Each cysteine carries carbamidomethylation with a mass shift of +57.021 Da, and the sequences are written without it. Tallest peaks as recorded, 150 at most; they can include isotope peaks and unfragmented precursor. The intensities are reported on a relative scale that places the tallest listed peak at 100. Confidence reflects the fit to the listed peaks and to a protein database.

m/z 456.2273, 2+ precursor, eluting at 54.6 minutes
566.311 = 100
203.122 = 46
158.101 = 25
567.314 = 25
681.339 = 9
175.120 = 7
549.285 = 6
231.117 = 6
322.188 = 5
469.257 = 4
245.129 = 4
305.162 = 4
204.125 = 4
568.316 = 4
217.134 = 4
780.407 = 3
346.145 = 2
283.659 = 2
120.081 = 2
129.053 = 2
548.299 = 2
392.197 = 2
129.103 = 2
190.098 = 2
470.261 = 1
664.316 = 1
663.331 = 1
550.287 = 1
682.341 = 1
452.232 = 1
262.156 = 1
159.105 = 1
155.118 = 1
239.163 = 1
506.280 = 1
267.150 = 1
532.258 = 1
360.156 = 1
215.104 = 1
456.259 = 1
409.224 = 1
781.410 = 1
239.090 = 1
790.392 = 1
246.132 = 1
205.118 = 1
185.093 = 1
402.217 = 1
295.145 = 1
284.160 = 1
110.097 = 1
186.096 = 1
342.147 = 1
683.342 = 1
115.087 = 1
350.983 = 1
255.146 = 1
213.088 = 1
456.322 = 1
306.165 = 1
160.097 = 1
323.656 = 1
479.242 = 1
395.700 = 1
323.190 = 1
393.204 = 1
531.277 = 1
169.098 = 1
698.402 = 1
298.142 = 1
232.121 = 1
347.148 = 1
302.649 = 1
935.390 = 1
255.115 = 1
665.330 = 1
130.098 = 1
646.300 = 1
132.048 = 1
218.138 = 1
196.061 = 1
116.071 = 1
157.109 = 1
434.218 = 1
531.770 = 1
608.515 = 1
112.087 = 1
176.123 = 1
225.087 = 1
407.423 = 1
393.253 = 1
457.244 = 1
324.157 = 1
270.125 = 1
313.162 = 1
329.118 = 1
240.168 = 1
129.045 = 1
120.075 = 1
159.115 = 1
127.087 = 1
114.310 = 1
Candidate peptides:
* MVDPFFR (99%)
Modifications: none | Formula: C43H62N10O10S | Theoretical neutral mass: 910.4371 Da | Cleavages seen: 6 of 6 | Protein's organism: Homo sapiens
What each peak is: y_4 = 566.311 | a_2 = 203.122 | y_4 isotope = 567.314 | y_5 = 681.339 | y_1 = 175.120 | y_4-NH3 = 549.285 | b_2 = 231.117 | y_2 = 322.188 | y_3 = 469.257 | internal-PF = 245.129 | y_2-NH3 = 305.162 | a_2 isotope = 204.125 | y_4 2nd isotope = 568.316 | internal-PF-CO = 217.134 | y_6 = 780.407 | b_3 = 346.145 | y_4^2 = 283.659 | imm F = 120.081 | y_4-H2O = 548.299 | internal-PFF = 392.197 | y_3 isotope = 470.261 | y_5-NH3 = 664.316 | y_5-H2O = 663.331 | y_4-NH3 isotope = 550.287 | y_5 isotope = 682.341 | y_3-NH3 = 452.232 | internal-FF-CO = 267.150 | internal-DPF = 360.156 | internal-VD = 215.104 | y_6 isotope = 781.410 | internal-PF isotope = 246.132 | internal-DP-CO = 185.093 | internal-FF = 295.145 | y_4^2 isotope = 284.160 | y_5 2nd isotope = 683.342 | internal-DP = 213.088 | y_2-NH3 isotope = 306.165 | y_2 isotope = 323.190 | internal-PFF isotope = 393.204 | b_2 isotope = 232.121 | b_3 isotope = 347.148 | internal-PF-CO isotope = 218.138 | y_1-H2O = 157.109 | imm R-NH3 = 112.087 | y_1 isotope = 176.123

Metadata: The sample comes from Homo sapiens. Ions fragmented via HCD.